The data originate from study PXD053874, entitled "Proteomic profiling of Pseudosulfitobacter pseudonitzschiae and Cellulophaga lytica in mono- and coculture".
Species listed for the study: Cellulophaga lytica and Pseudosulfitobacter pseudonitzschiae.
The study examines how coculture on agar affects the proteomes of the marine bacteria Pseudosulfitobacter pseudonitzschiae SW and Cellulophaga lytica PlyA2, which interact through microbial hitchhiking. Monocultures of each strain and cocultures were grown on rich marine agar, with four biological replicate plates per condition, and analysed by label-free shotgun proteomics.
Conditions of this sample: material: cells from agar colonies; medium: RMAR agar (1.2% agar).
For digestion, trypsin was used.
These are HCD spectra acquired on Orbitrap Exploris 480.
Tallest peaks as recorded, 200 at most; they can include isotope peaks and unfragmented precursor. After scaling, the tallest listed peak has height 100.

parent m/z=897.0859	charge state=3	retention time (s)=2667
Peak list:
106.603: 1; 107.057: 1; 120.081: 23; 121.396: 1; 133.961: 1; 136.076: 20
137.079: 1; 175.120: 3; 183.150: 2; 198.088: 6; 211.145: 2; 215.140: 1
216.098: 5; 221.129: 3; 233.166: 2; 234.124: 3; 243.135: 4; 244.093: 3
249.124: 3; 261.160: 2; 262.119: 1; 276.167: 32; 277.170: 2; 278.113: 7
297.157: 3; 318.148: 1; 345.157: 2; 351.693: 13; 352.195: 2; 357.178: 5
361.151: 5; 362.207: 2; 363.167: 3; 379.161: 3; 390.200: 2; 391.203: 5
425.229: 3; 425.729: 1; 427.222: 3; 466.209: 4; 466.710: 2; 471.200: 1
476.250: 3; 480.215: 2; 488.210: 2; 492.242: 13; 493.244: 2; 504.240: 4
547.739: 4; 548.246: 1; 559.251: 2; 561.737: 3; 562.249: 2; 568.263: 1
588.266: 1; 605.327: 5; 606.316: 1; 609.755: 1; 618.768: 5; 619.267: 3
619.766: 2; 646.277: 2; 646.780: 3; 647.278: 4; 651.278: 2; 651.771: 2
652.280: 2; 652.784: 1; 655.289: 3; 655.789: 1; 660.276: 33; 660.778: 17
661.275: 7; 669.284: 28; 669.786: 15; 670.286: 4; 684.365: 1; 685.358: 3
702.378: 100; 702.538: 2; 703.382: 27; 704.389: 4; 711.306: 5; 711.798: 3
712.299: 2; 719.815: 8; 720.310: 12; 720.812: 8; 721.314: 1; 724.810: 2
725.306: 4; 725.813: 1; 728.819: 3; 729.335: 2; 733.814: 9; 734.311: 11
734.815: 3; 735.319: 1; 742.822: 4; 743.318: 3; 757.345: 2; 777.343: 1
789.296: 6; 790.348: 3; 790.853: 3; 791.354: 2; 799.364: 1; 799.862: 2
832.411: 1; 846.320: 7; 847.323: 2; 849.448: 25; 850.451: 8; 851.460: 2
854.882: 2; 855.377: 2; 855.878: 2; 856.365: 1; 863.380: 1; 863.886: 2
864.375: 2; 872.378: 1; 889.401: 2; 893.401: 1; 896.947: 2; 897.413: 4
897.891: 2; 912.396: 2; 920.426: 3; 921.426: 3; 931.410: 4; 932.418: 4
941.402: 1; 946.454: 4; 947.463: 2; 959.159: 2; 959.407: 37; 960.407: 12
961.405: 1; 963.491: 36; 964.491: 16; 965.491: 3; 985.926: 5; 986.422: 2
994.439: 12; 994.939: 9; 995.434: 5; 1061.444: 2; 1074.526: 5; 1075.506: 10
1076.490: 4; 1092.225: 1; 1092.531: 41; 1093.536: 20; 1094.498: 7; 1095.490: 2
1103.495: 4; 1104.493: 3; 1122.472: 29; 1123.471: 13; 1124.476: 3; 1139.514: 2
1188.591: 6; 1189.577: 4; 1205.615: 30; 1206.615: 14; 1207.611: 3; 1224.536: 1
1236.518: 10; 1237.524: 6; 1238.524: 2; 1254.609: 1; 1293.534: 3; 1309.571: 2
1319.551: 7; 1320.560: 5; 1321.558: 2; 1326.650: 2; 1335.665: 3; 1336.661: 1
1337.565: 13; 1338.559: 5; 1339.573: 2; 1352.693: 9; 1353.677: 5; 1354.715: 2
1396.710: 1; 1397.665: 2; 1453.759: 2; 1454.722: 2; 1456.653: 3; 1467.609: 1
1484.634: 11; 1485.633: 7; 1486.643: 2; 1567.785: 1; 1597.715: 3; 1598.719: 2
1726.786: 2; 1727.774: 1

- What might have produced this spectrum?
  SDERGDEGLYNTFLENFPITDTR
Match probability: 0.99

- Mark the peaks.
  175.120 y1, 276.167 y2, 492.242 y4, 605.327 y5, 702.378 y6, 351.693 y6++, 849.448 y7, 425.229 y7++, 963.491 y8, 1092.531 y9, 1205.615 y10, 1352.693 y11, 1567.785 y13, 488.210 b4, 789.296 b7, 846.320 b8, 959.407 b9, 1122.472 b10, 561.737 b10++, 1236.518 b11, 618.768 b11++, 1337.565 b12, 669.284 b12++, 1484.634 b13, 742.822 b13++, 1597.715 b14, 799.364 b14++, 863.886 b15++, 994.439 b17++, 684.365 y6-H2O, 685.358 y6-NH3, 946.454 y8-NH3, 1074.526 y9-H2O, 1075.506 y9-NH3, 1188.591 y10-NH3, 1335.665 y11-NH3, 941.402 b9-H2O, 471.200 b9-H2O++, 609.755 b11-H2O++, 1319.551 b12-H2O, 660.276 b12-H2O++, 1467.609 b13-NH3, 733.814 b13-H2O++, 734.311 b13-NH3++, 790.348 b14-H2O++, 854.882 b15-H2O++, 855.377 b15-NH3++, 912.396 b16-NH3++, 985.926 b17-NH3++, 931.410 a9, 1309.571 a12, 183.150 int PI-CO, 198.088 int NT-H2O, 211.145 int PI, 215.140 int IT, 216.098 int NT, 221.129 int TF-CO, 233.166 int FL-CO, 234.124 int NF-CO, 243.135 int LE, 244.093 int EN, 249.124 int TF, 261.160 int FL, 262.119 int NF, 278.113 int YN, 345.157 int NTF-H2O, 357.178 int LEN, 361.151 int YNT-H2O, 362.207 int TFL, 363.167 int NTF, 379.161 int YNT, 390.200 int FLE, 427.222 int PITD, 476.250 int NTFL, 120.081 immonium F, 136.076 immonium Y, 137.079 immonium Y M+1, 277.170 y2 M+1, 352.195 y6++ M+1, 425.729 y7++ M+1, 493.244 y4 M+1, 619.267 b11++ M+1, 619.766 b11++ M+2, 660.778 b12-H2O++ M+1, 661.275 b12-H2O++ M+2, 669.786 b12++ M+1, 670.286 b12++ M+2, 703.382 y6 M+1, 704.389 y6 M+2, 734.815 b13-NH3++ M+1, 735.319 b13-NH3++ M+2, 743.318 b13++ M+1, 790.853 b14-H2O++ M+1, 791.354 b14-H2O++ M+2, 799.862 b14++ M+1, 847.323 b8 M+1, 850.451 y7 M+1, 851.460 y7 M+2, 855.878 b15-NH3++ M+1, 932.418 a9 M+1, 947.463 y8-NH3 M+1, 960.407 b9 M+1, 961.405 b9 M+2, 964.491 y8 M+1, 965.491 y8 M+2, 986.422 b17-NH3++ M+1, 994.939 b17++ M+1, 995.434 b17++ M+2, 1093.536 y9 M+1, 1123.471 b10 M+1, 1124.476 b10 M+2, 1206.615 y10 M+1, 1207.611 y10 M+2, 1237.524 b11 M+1, 1238.524 b11 M+2, 1320.560 b12-H2O M+1, 1321.558 b12-H2O M+2, 1336.661 y11-NH3 M+1, 1338.559 b12 M+1, 1339.573 b12 M+2, 1485.633 b13 M+1, 1486.643 b13 M+2, 1598.719 b14 M+1

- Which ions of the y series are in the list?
  y1, y2, y4, y5, y6, y7, y8, y9, y10, y11 and y13.

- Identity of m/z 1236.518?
  At m/z 1236.518: b11, corresponding to the first 11 residues (SDERGDEGLYN), charge 1+.

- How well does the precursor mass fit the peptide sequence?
  Calculated m/z: 897.0841; error: +2.1 ppm.

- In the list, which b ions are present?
  b4, b7, b8, b9, b10, b11, b12, b13, b14, b15 and b17.